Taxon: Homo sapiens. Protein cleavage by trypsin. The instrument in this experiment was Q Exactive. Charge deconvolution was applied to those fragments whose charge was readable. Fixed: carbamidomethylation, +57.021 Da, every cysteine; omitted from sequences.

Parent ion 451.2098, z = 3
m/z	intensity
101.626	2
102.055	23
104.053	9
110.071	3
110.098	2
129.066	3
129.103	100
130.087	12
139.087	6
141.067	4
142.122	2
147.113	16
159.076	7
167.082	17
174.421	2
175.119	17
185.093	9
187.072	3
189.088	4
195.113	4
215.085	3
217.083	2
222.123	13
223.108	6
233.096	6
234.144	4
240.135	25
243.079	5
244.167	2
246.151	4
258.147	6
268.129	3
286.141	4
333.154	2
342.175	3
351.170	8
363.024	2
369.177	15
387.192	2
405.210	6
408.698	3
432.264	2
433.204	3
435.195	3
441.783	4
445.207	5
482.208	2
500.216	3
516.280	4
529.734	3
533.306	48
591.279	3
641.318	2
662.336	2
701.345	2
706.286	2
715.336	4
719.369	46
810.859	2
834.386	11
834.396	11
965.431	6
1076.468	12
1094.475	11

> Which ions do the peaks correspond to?
y1 +K at 147.113, y3 +RE at 432.264, y4 +T at 533.306, y5 +E at 662.336, y6 +G at 719.369, y7 +N[Deamidated] at 834.396, y8 +M at 965.431, y9 +E at 1094.475, b2 +EK at 258.147, b3 +E at 387.192, b9 at 1076.468, y1-H2O at 129.103, y1-NH3 at 130.087, y4-NH3 at 516.280, y6-H2O at 701.345, y7-H2O²⁺ at 408.698, b2-H2O at 240.135, b3-H2O at 369.177, b3-H2O²⁺ at 185.093, b4-H2O at 500.216, b9-H2O²⁺ at 529.734, a1 at 102.055, precursor-H2O³⁺ at 445.207, GE-CO internal at 159.076, GE internal at 187.072, imm M at 104.053

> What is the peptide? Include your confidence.
  EKEMN[Deamidated]GETREK (prob. 0.99)

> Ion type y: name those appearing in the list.
y1, y3, y4, y5, y6, y7, y8 and y9.

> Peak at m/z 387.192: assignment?
That peak, m/z 387.192, is b3: the first 3 residues (EKE), charge 1+.